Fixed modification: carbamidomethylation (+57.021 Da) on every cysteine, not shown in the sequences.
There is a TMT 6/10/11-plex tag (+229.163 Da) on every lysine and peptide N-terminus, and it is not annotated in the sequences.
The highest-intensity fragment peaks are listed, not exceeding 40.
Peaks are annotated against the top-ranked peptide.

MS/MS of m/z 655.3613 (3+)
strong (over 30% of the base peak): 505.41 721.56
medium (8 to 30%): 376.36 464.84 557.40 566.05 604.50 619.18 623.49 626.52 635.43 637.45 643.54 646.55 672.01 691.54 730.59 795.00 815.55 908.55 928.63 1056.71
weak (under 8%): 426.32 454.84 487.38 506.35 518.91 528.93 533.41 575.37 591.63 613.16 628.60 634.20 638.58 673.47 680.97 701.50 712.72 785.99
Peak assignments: 376.36 [y1 +K], 505.41 [y2 +E], 604.50 [y3 +V], 691.54 [y4 +S], 426.32 [y5(2+) +C], 908.55 [y6 +G], 454.84 [y6(2+)], 518.91 [y7(2+) +Q], 575.37 [y8(2+) +L], 701.50 [b4], 815.55 [b5 +N], 928.63 [b6 +L], 464.84 [b6(2+)], 1056.71 [b7 +Q], 528.93 [b7(2+)], 557.40 [b8(2+) +G], 637.45 [b9(2+) +C], 680.97 [b10(2+) +S], 730.59 [b11(2+) +V], 795.00 [b12(2+) +E], 623.49 [y9-H2O(2+)], 628.60 [b9-H2O(2+)], 672.01 [b10-H2O(2+)], 721.56 [b11-H2O(2+)], 785.99 [b12-H2O(2+)], 506.35 [y2 iso1]
Best match: LATWNLQGCSVEK [0.99]
PTMs: only the fixed ones
Elemental formula: C81[13C]8H144N20[15N]2O25S
Monoisotopic mass: 1963.0603 Da
Share of listed intensity explained: 79%
Bond coverage: 9 of 12
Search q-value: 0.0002
Taxon: Homo sapiens
Observed mass: 1963.062 Da
Residues the ladder does not order: L1-W4

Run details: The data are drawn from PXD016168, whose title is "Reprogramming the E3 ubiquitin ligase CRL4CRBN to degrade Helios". The sample material stems from Homo sapiens. Conditions of this sample: run type: fraction series; strain: Jurkat; material: cells; health: T-cell acute lymphoblastic leukemia cell line; time: 4 hours; tmt channels: vehicle (DMSO) x3, ALV1 1 µM, ALV2 1 µM; fraction: 20. For digestion, trypsin was used. These are CID spectra acquired on Orbitrap Fusion Lumos. Fragment tolerance: 0.5 m/z.